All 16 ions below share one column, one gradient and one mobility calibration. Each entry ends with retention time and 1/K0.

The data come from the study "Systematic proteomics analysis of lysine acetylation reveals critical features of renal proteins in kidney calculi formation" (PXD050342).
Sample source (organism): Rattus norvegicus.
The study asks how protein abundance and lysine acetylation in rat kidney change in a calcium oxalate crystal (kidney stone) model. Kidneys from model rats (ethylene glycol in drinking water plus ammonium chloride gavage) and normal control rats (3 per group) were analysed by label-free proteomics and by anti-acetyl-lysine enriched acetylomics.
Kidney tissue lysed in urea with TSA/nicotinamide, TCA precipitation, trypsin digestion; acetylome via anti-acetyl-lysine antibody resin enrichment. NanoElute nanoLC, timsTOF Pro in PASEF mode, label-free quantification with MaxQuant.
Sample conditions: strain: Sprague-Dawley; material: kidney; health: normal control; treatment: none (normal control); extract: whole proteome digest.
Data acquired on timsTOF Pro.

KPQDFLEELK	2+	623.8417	47.9	0.972
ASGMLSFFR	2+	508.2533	66.3	0.850
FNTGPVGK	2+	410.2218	14.1	0.765
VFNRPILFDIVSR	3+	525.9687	72.8	0.796
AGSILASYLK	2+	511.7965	55.2	0.897
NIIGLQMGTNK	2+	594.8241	44.4	0.939
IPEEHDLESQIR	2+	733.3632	28.8	1.017
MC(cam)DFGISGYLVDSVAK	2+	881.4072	77.8	1.130
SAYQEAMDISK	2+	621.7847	29.7	0.936
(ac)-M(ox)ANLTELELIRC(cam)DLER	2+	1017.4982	78.0	1.204
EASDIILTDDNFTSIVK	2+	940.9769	74.8	1.196
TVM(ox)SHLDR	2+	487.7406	7.6	0.878
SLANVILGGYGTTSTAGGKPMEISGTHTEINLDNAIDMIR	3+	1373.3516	78.6	1.355
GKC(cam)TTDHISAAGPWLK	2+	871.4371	30.6	1.110
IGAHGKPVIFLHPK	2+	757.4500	21.5	1.097
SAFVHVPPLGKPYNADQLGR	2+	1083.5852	49.0	1.228